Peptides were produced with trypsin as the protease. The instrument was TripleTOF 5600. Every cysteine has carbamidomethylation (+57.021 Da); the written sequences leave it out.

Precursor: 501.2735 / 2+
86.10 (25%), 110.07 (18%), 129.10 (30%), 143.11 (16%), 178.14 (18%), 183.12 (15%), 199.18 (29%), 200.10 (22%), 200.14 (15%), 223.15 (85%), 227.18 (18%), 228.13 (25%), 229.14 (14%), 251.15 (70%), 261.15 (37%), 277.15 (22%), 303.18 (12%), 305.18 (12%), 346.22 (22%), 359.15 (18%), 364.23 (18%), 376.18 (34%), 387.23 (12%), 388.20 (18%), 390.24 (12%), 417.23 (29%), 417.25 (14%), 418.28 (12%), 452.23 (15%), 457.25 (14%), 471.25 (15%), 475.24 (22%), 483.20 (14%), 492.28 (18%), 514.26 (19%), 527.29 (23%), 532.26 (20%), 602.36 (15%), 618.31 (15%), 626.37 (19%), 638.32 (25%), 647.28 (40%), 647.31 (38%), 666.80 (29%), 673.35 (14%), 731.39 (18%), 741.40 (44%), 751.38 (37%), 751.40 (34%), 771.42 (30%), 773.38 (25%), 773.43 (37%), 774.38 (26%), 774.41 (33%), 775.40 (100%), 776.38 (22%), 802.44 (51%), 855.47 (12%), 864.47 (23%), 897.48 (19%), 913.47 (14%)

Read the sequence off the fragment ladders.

The precursor is at m/z 501.2735, its charge is 2+, and its neutral mass is 1000.532 Da.

From the C-terminus, the y series, with water plus one proton (19.018) as its origin:
y2 261.15: +242.13 = a gap (could be E + L/I, or K + N, in either order)
y3 376.18: +115.03 = D
y5 638.32: +262.14 = a gap (could be V + Y, in either order)
y6 751.40: +113.08 = L/I
y7 864.47: +113.07 = L/I
Going from the last y ion to the whole peptide (MH+): 137.07 = H

b series, reading in from the N-terminus, initial value a proton (1.007):
b2 251.15: +250.14 = a gap (could be H + L/I, in either order)
b3 364.23: +113.08 = L/I
b4 527.29: +163.06 = Y
b5 626.37: +99.08 = V
b6 741.40: +115.03 = D
Final b -> MH+ less water: 242.13 = a gap (could be E + L/I, or K + N, in either order)

Together the steps give HLLYVD<242.13>, with each open stretch written as its mass. Each L may be isoleucine.

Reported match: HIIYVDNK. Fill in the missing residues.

242.13: NK, 242.138 by calculation
The whole peptide comes to 1000.534 Da, against 1000.532 measured.

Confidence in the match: almost certain
Fragment assignments: immonium L/I at 86.10; immonium H at 110.07; y1-H2O at 129.10; b2 at 251.15; y2 at 261.15; b3-H2O at 346.22; y3-NH3 at 359.15; b3 at 364.23; y3 at 376.18; b4 at 527.29; b5 at 626.37; y5 at 638.32; b6 at 741.40; y6 at 751.40; y7 at 864.47